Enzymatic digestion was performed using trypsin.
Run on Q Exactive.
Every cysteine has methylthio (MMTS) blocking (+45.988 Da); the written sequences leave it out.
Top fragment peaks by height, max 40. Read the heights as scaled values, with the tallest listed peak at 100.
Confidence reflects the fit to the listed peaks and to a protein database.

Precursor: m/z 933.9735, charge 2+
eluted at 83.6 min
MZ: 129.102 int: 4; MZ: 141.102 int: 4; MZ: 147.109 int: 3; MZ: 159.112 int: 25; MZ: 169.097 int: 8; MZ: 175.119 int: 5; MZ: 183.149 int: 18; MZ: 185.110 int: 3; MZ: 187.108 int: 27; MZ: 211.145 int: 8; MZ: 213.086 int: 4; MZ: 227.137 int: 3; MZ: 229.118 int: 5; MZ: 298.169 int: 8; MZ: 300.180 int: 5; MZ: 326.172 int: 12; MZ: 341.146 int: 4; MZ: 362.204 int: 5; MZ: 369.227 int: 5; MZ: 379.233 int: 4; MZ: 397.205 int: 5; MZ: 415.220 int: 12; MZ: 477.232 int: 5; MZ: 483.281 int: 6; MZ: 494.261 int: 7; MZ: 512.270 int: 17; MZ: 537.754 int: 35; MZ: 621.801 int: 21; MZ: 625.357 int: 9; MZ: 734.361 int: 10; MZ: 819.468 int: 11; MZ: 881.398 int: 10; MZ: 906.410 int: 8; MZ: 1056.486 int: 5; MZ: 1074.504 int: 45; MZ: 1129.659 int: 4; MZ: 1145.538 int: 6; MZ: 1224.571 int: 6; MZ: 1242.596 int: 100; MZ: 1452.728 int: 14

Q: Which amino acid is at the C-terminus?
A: K, that is, lysine.

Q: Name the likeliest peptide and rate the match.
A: SVIDPIPAPAGDASVDGGTK (0.99)

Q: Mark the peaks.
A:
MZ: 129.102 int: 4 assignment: y1-18; MZ: 141.102 int: 4 assignment: ?; MZ: 147.109 int: 3 assignment: ?; MZ: 159.112 int: 25 assignment: a2; MZ: 169.097 int: 8 assignment: b2-18; MZ: 175.119 int: 5 assignment: ?; MZ: 183.149 int: 18 assignment: PI-28 internal; MZ: 185.110 int: 3 assignment: ?; MZ: 187.108 int: 27 assignment: b2; MZ: 211.145 int: 8 assignment: PI internal; MZ: 213.086 int: 4 assignment: DP internal; MZ: 227.137 int: 3 assignment: ?; MZ: 229.118 int: 5 assignment: ID internal; MZ: 298.169 int: 8 assignment: ?; MZ: 300.180 int: 5 assignment: ?; MZ: 326.172 int: 12 assignment: IDP internal; MZ: 341.146 int: 4 assignment: PAGD internal; MZ: 362.204 int: 5 assignment: y4; MZ: 369.227 int: 5 assignment: ?; MZ: 379.233 int: 4 assignment: PIPA internal; MZ: 397.205 int: 5 assignment: b4-18; MZ: 415.220 int: 12 assignment: b4; MZ: 477.232 int: 5 assignment: y5; MZ: 483.281 int: 6 assignment: ?; MZ: 494.261 int: 7 assignment: b5-18; MZ: 512.270 int: 17 assignment: b5; MZ: 537.754 int: 35 assignment: y12^2; MZ: 621.801 int: 21 assignment: y14^2; MZ: 625.357 int: 9 assignment: b6; MZ: 734.361 int: 10 assignment: y8; MZ: 819.468 int: 11 assignment: ?; MZ: 881.398 int: 10 assignment: ?; MZ: 906.410 int: 8 assignment: y10; MZ: 1056.486 int: 5 assignment: y12-18; MZ: 1074.504 int: 45 assignment: y12; MZ: 1129.659 int: 4 assignment: ?; MZ: 1145.538 int: 6 assignment: y13; MZ: 1224.571 int: 6 assignment: y14-18; MZ: 1242.596 int: 100 assignment: y14; MZ: 1452.728 int: 14 assignment: y16

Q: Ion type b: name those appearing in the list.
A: b2, b4, b5 and b6.